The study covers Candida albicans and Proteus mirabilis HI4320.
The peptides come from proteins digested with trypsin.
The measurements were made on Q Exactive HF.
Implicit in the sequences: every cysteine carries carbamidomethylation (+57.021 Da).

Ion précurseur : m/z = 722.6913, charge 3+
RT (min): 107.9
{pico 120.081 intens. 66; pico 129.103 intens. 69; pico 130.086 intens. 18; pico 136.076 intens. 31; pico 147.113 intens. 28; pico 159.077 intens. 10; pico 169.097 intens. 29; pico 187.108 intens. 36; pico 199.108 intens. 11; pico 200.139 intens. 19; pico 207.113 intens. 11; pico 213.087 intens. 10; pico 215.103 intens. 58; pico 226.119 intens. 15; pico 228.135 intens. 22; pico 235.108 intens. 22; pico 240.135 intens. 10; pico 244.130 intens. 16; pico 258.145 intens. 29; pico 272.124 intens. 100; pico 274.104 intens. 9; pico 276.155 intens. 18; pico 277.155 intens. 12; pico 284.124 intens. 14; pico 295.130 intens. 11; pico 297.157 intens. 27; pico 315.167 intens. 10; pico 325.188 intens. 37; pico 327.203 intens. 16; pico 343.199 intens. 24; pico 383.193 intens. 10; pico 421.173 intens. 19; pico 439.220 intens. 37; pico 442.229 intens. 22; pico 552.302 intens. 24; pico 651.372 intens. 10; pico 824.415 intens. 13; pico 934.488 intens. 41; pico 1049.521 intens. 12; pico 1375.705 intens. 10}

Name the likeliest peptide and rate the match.
VDGVFSADPTKDPDAVLYEK - 99%

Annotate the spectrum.
272.124 [b3], 129.103 [y1-H2O], 120.081 [immonium F], 215.103 [b2], 934.488 [y8], 439.220 [y3], 187.108 [a2], 136.076 [immonium Y], 258.145 [y2-H2O], 147.113 [y1], 552.302 [y4], 442.229 [int(DPTK)], 235.108 [int(FS)], 421.173 [int(FSAD)], 276.155 [y2], 130.086 [y1-NH3], 244.130 [a3], 327.203 [int(PTK)], 284.124 [int(ADP)], 277.155 [int(LY)], 1049.521 [y9], 199.108 [int(PT)], 207.113 [int(FS-CO)], 1375.705 [y12], 213.087 [int(DP)], 383.193 [int(PDAV)], 651.372 [y5], 159.077 [int(SA)], 274.104 [int(SAD)]

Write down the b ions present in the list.
b2 and b3.